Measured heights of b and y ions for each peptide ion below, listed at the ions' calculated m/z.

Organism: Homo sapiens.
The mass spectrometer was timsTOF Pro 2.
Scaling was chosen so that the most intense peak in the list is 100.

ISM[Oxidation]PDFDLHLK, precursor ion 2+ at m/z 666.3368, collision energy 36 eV
[348.159,55](b3)  [397.256,97](y3)  [510.340,52](y4)  [560.238,100](b5)  [625.367,83](y5)  [772.435,81](y6)
[822.334,36](b7)  [887.462,71](y7)  [984.515,51](y8)

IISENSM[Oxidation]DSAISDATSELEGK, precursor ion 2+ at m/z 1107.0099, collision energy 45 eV
[227.175,19](b2)  [333.177,72](y3)  [446.261,55](y4)  [557.293,77](b5)  [575.304,64](y5)  [662.336,73](y6)
[763.383,79](y7)  [791.360,51](b7)  [834.420,58](y8)  [906.387,51](b8)  [949.447,54](y9)  [1036.479,100](y10)
[1149.563,55](y11)  [1177.541,70](b11)

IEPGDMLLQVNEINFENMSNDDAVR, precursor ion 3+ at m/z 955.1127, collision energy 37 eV
[689.321,43](y6)  [756.360,59](b7)  [869.444,43](b8)  [907.394,100](y8)  [1021.437,71](y9)  [1150.479,68](y10)

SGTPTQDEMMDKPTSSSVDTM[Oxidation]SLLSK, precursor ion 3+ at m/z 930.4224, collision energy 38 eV
[635.813,84](y12²⁺)  [816.337,58](b8)  [856.425,72](y16²⁺)  [947.378,62](b9)  [987.465,85](y18²⁺)  [1109.500,100](y20²⁺)
[1173.529,86](y21²⁺)  [1270.620,59](y12)  [1272.579,62](y23²⁺)

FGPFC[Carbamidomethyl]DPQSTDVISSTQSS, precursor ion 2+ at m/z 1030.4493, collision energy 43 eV
[302.150,60](b3)  [321.140,47](y3)  [449.218,75](b4)  [509.220,51](y5)  [596.252,44](y6)  [609.249,54](b5)
[709.336,100](y7)  [724.276,43](b6)  [923.432,43](y9)  [1111.511,33](y11)  [1252.494,66](b11)  [1351.562,39](b12)
[1464.646,27](b13)

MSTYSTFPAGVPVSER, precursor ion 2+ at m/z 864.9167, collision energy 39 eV
[587.315,100](y5)  [671.271,22](b6)  [814.442,83](y8)  [818.339,17](b7)  [911.495,46](y9)  [1058.563,43](y10)
[1246.643,39](y12)

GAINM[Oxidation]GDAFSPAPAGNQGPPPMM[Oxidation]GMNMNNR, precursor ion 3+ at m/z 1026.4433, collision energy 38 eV
[403.205,49](y3)  [503.228,42](b5)  [648.288,53](y5)  [654.769,100](y11²⁺)  [675.277,51](b7)  [703.296,58](y12²⁺)
[731.807,31](y13²⁺)  [746.314,36](b8)  [852.857,37](y15²⁺)  [881.368,52](y16²⁺)  [893.382,32](b9)  [965.413,69](y18²⁺)
[980.414,36](b10)  [983.386,38](y8)  [1049.458,52](y20²⁺)  [1092.974,49](y21²⁺)  [1148.504,27](b12)  [1202.027,57](y23²⁺)
[1245.557,27](b13)  [1288.051,51](y25²⁺)  [1418.590,50](y27²⁺)  [1462.606,17](y13)  [1615.717,27](b17)

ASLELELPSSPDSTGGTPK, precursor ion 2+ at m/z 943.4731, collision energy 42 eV
[401.203,39](b4)  [459.256,36](y5)  [514.287,49](b5)  [560.304,38](y6)  [643.330,100](b6)  [756.414,89](b7)
[853.467,56](b8)  [859.416,25](y9)  [1027.531,8](b10)  [1130.532,77](y12)  [1243.616,45](y13)  [1372.659,37](y14)

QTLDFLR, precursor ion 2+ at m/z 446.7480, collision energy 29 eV
[230.114,24](b2)  [288.203,27](y2)  [435.271,62](y3)  [550.298,100](y4)  [663.382,71](y5)  [764.430,18](y6)

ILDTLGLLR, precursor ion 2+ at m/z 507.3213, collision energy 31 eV
[288.203,10](y2)  [342.202,23](b3)  [443.250,13](b4)  [458.309,35](y4)  [556.334,14](b5)  [571.393,29](y5)
[613.356,9](b6)  [672.440,52](y6)  [726.440,8](b7)  [787.467,100](y7)  [839.524,7](b8)  [900.551,39](y8)

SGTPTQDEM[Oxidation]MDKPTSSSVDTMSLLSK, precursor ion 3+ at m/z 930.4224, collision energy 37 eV
[246.108,33](b3)  [547.345,62](y5)  [687.294,28](b7)  [779.433,52](y7)  [848.427,30](y16²⁺)  [948.404,36](b18²⁺)
[993.529,52](y9)  [1173.529,100](y21²⁺)  [1355.672,42](y13)